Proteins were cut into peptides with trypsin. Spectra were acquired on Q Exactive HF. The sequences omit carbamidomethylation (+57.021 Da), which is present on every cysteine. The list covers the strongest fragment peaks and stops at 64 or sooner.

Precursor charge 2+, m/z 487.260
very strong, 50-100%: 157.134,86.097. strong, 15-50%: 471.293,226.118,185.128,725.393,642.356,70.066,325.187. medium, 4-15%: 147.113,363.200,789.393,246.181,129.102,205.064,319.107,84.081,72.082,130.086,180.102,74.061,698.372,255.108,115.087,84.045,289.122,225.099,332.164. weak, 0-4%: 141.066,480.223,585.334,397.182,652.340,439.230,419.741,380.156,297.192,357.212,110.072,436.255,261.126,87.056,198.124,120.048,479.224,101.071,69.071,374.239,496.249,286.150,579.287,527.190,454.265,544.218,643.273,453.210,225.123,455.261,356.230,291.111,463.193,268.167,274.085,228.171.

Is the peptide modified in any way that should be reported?
Yes, it bears oxidation on M3.

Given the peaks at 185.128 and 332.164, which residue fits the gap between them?
Between the peaks lies a gap of 147.036, matching methionine (M) with oxidation, for which the residue mass is 147.035.

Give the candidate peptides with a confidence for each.
1. AIM(+15.99)GNPQVK, 99%

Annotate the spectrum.
y1 (147.113) | y2 (246.181) | y3 (374.239) | y4 (471.293) | y5 (585.334) | y6 (642.356) | y7 (789.393) | b2 (185.128) | b3 (332.164) | y1-H2O (129.102) | y1-NH3 (130.086) | y2-H2O (228.171) | y3-H2O (356.230) | y3-NH3 (357.212) | y4-NH3 (454.265) | y7-CH4SO (725.393) | b3-CH4SO (268.167) | b4-CH4SO (325.187) | b5-CH4SO (439.230) | a2 (157.134) | precursor-CH4SO++ (455.261) | PQ-CO internal (198.124) | M(+15.99)G internal (205.064) | PQ internal (226.118) | IM(+15.99) internal (261.126) | M(+15.99)GN internal (319.107) | GNPQ internal (397.182) | imm(P) (70.066) | imm(V) (72.082) | imm(Q-NH3) (84.045) | imm(K-NH3) (84.081) | imm(L/I) (86.097) | imm(N) (87.056) | imm(Q) (101.071)

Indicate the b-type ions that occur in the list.
b2 and b3.

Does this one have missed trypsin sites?
It has none.

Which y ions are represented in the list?
y1, y2, y3, y4, y5, y6 and y7.